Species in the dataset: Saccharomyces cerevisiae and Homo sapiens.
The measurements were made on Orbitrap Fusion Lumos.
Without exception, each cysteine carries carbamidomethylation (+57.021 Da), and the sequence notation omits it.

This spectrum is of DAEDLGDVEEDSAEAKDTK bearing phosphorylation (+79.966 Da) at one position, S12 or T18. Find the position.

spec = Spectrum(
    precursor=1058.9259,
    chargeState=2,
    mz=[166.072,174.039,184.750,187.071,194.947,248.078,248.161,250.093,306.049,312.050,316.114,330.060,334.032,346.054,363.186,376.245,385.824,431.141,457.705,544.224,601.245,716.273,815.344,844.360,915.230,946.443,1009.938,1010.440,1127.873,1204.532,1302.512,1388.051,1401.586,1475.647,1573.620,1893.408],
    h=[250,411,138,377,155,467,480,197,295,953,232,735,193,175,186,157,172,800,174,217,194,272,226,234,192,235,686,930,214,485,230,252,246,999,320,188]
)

The modification is assigned to S12: DAEDLGDVEEDS[Phospho]AEAKDTK. S12 accounts for y_2 at 248.161 and y_3 at 363.186, which T18 cannot do.

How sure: very strong, 99%
Assignments: 187.071 (b_2), 248.161 (y_2), 316.114 (b_3), 363.186 (y_3), 431.141 (b_4), 544.224 (b_5), 601.245 (b_6), 716.273 (b_7), 815.344 (b_8), 946.443 (y_9-98), 1009.938 (p-98^2+), 1010.440 (p-98^2+ isotope), 1204.532 (y_11-98), 1302.512 (y_11), 1401.586 (y_12), 1475.647 (y_14-98), 1573.620 (y_14)